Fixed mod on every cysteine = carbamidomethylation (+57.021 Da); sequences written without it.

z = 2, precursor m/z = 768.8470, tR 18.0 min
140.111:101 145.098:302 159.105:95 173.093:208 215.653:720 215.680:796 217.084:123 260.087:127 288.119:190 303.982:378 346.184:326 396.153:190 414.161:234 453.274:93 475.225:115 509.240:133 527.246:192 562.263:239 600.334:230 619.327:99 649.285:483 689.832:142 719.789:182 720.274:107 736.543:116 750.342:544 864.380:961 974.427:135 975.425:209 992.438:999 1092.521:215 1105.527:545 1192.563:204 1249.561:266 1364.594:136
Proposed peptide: TADGSLQNTSSEGNR (99%)
Modifications: none; Chemical formula: C58H97N21O28; Theoretical neutral mass: 1535.6812 Da; Intensity explained: 63%; Cleavages seen: 11 of 14; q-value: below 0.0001; Protein's organism: Bos taurus; Residues whose order the peaks leave open: T1-A2, G13-R15
Ion assignments: y9 = 992.438, y8 = 864.380, y10 = 1105.527, y7 = 750.342, y6 = 649.285, y3 = 346.184, a2 = 145.098, y12 = 1249.561, y5 = 562.263, b5-H2O = 414.161, b10 = 975.425, b2 = 173.093, y11 = 1192.563, b6-H2O = 527.246, b3 = 288.119, y13 = 1364.594, y9-H2O = 974.427, internal-DGS = 260.087, y4 = 475.225

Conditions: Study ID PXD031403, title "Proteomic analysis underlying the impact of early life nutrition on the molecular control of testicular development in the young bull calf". organism=Bos taurus. The peptides result from digestion with trypsin. MS2 spectra: HCD, acquired on Q Exactive.